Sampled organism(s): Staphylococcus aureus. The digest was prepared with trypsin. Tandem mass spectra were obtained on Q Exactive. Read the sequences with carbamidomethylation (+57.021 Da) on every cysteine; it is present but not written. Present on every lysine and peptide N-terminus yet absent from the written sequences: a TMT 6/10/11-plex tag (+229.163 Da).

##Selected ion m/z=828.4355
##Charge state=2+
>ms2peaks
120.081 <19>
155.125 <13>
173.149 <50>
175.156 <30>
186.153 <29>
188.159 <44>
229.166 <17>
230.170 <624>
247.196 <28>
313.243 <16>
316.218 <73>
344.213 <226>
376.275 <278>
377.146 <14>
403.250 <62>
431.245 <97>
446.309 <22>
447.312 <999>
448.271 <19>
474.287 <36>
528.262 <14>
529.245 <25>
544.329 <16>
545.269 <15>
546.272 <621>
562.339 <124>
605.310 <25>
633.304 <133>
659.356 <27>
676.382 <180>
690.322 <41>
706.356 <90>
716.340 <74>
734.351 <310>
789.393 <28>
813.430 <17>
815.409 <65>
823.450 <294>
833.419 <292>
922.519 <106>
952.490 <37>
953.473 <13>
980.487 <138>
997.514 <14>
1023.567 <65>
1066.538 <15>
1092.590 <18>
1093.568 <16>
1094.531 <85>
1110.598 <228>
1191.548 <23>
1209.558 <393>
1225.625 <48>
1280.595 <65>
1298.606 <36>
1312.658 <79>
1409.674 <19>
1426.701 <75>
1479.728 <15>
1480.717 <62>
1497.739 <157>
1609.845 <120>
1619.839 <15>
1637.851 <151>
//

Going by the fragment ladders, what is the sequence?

Converting the precursor at m/z 828.4355 (2+) to neutral mass gives 1654.856 Da.

y ladder, read from the C-terminal end, beginning with water plus a proton (19.018):
y1 376.275: +357.257 = K(+229.16)
y2 447.312: +71.037 = A
y3 562.339: +115.027 = D
y4 676.382: +114.043 = N
y5 823.450: +147.068 = F
y6 922.519: +99.069 = V
y7 1023.567: +101.048 = T
y8 1110.598: +87.031 = S
y9 1225.625: +115.027 = D
y10 1312.658: +87.033 = S
Step from the final y ion to the whole peptide (MH+): 343.21 = N with the terminal +229.16

b series | from N-terminus | start H+ (1.007):
b1 344.213: +343.206 = N with the terminal +229.16
b2 431.245: +87.032 = S
b3 546.272: +115.027 = D
b4 633.304: +87.032 = S
b5 734.351: +101.047 = T
b6 833.419: +99.068 = V
b7 980.487: +147.068 = F
b8 1094.531: +114.044 = N
b9 1209.558: +115.027 = D
b10 1280.595: +71.037 = A
Between the last b ion and the whole peptide (MH+ - H2O): 357.26 = K(+229.16)

Assigned peptide NSDSTVFNDAK, theoretical mass 1654.857 Da.

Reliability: very high
Assigned peaks: y1 at 376.275, y2 at 447.312, y3 at 562.339, y4 at 676.382, y5 at 823.450, y6 at 922.519, y7 at 1023.567, y8 at 1110.598, y9 at 1225.625, y10 at 1312.658, b1 at 344.213, b2 at 431.245, b3 at 546.272, b4 at 633.304, b5 at 734.351, b6 at 833.419, b7 at 980.487, b8 at 1094.531, b9 at 1209.558, b10 at 1280.595, y3-H2O at 544.329, y4-NH3 at 659.356, y8-H2O at 1092.590, y8-NH3 at 1093.568, b3-H2O at 528.262, b3-NH3 at 529.245, b5-H2O at 716.340, b6-H2O at 815.409, b9-H2O at 1191.548, a1 at 316.218, a2 at 403.250, a4 at 605.310, a5 at 706.356, a7 at 952.490, a8 at 1066.538, FND internal at 377.146, immonium F at 120.081, tag ion at 230.170